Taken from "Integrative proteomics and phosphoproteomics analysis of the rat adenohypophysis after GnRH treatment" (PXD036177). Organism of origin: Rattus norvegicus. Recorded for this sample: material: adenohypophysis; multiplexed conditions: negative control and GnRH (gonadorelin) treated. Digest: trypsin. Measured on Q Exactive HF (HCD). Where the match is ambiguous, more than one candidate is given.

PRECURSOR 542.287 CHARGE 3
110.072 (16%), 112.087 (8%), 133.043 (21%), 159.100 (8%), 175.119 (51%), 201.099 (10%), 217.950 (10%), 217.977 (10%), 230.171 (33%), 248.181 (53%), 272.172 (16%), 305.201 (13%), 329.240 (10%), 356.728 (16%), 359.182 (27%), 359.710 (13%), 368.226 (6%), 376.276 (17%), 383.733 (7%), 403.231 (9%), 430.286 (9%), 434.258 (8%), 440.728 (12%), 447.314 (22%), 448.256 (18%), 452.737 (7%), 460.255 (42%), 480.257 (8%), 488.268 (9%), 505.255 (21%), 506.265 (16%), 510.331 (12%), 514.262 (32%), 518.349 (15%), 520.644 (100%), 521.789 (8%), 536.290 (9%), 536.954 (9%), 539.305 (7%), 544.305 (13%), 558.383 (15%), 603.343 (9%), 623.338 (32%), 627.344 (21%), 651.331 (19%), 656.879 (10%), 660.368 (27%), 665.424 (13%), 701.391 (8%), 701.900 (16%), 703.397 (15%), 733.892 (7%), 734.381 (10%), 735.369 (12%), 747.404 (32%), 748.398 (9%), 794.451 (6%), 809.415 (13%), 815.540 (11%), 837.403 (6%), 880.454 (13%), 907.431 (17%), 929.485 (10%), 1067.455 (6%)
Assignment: VTK[TMT6plex]C[Carbamidomethyl]C[Carbamidomethyl]SGSLVER - near certain, 99%
PTMs: a TMT 6/10/11-plex tag on K3, carbamidomethylation on C4 and carbamidomethylation on C5
Molecular formula: C63[13C]4H118N19[15N]O22S2
Calculated monoisotopic mass: 1623.8276 Da
Intensity explained: 23%
Protein match: Albumin (Alb, P02770)
Taxon: Rattus norvegicus
Neutral mass: 1623.839 Da
Residues whose order the peaks leave open: V1-K3, S8-L9, V10-E11
Peak annotations: 112.087 is imm(R-17), 133.043 is imm(C(cam)), 175.119 is y1, 230.171 is intact tag, 359.710 is b4^2, 403.231 is y3, 558.383 is b3, 603.343 is y5, 660.368 is y6, 701.391 is b4-17, 747.404 is y7, 907.431 is y8, 1067.455 is y9